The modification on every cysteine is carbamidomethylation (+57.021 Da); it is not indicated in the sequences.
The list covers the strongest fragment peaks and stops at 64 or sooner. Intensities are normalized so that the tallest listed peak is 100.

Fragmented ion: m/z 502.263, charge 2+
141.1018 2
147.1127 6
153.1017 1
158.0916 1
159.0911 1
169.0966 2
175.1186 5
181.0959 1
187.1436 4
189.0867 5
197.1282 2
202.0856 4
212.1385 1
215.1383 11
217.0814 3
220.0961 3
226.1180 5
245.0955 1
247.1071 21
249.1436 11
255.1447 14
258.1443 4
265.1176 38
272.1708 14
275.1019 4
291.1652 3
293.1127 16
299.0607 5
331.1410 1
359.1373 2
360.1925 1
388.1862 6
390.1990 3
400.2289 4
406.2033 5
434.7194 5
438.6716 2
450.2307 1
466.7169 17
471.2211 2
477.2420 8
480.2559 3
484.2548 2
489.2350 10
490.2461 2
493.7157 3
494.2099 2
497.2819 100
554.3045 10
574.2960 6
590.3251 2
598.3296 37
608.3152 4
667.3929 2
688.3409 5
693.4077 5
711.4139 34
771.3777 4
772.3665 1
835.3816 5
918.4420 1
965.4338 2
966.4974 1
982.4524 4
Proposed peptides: {"EYLTPQPR": "firm, 99%"}
Mods: none | Chemical formula: C45H70N12O14 | Monoisotopic mass: 1002.5134 Da | Matched intensity: 66% | Protein match: DNA topoisomerase 1 (topA, A0A1Z3NAT3) | Taxon: Bdellovibrio bacteriovorus | Residues whose order the peaks leave open: E1-Y2
Interpreted peaks:
497.2819: y4
265.1176: a2
598.3296: y5
711.4139: y6
293.1127: b2
272.1708: y2
255.1447: y2-NH3
249.1436: y4++
215.1383: LT internal
489.2350: b4-H2O
388.1862: b3-H2O
226.1180: PQ internal
175.1186: y1
693.4077: y6-H2O
187.1436: LT-CO internal
275.1019: b2-H2O
400.2289: y3
480.2559: y4-NH3
197.1282: LT-H2O internal
158.0916: y1-NH3
Likely co-fragmented peptide: APM[Oxidation]NPWGSK, 2+, precursor 502.24. Ions: y1 147.1127, b2 169.0966, y3 291.1652, y4 477.2420, y5 574.2960, y6 688.3409

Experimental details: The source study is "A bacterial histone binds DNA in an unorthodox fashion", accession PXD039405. Sample conditions: organism: Bdellovibrio bacteriovorus; material: cells; extract: whole cell extract; method: Q Exactive, HCD, 120 min gradient. Digestion: trypsin. Fragmentation was done with HCD.